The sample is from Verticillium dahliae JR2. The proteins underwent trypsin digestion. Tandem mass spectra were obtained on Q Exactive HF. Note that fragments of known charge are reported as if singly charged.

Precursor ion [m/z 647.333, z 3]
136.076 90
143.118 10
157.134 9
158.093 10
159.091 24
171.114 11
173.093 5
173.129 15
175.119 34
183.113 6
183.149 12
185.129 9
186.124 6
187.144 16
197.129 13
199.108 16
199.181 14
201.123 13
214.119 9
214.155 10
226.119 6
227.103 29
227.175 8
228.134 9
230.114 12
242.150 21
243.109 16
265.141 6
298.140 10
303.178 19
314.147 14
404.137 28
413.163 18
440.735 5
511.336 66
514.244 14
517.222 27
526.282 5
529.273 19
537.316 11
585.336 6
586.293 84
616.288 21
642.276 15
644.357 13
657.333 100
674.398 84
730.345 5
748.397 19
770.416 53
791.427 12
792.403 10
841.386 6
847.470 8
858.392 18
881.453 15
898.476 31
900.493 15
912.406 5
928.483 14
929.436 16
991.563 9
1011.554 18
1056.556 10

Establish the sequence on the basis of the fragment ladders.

Precursor at m/z 647.333 and 3+, hence neutral mass 1938.977 Da.

y-ion series, C-terminus onward, starting at 19.018 (water plus a proton):
y1 175.119: +156.101 = R
y2 303.178: +128.059 = Q
y4 529.273: +226.095 = maybe E + P; order not shown
y5 586.293: +57.020 = G
y6 657.333: +71.040 = A
y7 770.416: +113.083 = L/I
y8 898.476: +128.060 = Q
y9 1011.554: +113.078 = L/I
What is left from the last y ion to MH+: 928.43 = an unread stretch

b ladder, read from the N-terminal end, beginning with a proton (1.007):
b(n) 404.137: +403.130 = an unread stretch
b(n) 517.222: +113.085 = L/I
b(n) 616.288: +99.066 = V
b(n) 730.345: +114.057 = N
b(n) 858.392: +128.047 = Q
b(n) 929.436: +71.044 = A

Sequence with mass gaps: <gap 403.130>LVNQALQLAG<gap 226.095>QR. L is written for L/I.

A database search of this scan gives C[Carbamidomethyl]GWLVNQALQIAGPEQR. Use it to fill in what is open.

403.130 Da is C[Carbamidomethyl]GW, whose residues add up to 403.131.
226.095 Da is PE, whose residues add up to 226.095.
Whole peptide: calculated 1938.973 Da, measured 1938.977.

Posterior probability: 0.99
Ion assignments: y6 (657.333) | y5 (586.293) | y7 (770.416) | y1 (175.119) | y8 (898.476) | int PE (227.103) | b3 (404.137) | b4 (517.222) | immonium W (159.091) | int LQ (242.150) | b5 (616.288) | y2 (303.178) | y4 (529.273) | y9 (1011.554) | b7 (858.392) | b8 (929.436) | int NQ (243.109) | int PE-CO (199.108) | y8-NH3 (881.453) | int NQA (314.147) | y1-NH3 (158.093) | int LQ-CO (214.155) | int VN (214.119) | int AL (185.129) | int AL-CO (157.134) | y4²⁺ (265.141) | int VN-CO (186.124) | int AGP (226.119) | b6 (730.345) | y8-H2O²⁺ (440.735) | b8-NH3 (912.406)